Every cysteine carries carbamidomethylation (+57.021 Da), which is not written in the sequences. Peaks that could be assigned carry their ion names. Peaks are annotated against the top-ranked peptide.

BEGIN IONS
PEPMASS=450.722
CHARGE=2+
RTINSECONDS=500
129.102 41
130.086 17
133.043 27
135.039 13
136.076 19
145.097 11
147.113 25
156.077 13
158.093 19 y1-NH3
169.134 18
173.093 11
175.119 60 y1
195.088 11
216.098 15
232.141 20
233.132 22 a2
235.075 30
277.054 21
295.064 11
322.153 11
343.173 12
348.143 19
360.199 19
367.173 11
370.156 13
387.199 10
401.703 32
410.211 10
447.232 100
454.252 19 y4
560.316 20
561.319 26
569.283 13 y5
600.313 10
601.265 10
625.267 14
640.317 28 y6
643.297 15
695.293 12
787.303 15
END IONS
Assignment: M[Oxidation]LADHAAR
Reliability: 99%
Modified residues: oxidation on M1
Molecular formula: C36H61N13O12S
Calculated mass: 899.4283 Da
Share of listed intensity explained: 20%
Cleavages seen: 4 of 7
Cleavage: one end was not made by the enzyme

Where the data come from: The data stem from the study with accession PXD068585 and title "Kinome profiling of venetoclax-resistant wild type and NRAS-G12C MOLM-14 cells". Sample origin: Homo sapiens. Recorded for this sample: strain: MOLM-14; material: cells; genotype: NRAS G12C; extract: multiplexed kinase inhibitor bead enrichment. Cleaved with trypsin. Precursors were fragmented using HCD; instrument: Q Exactive HF.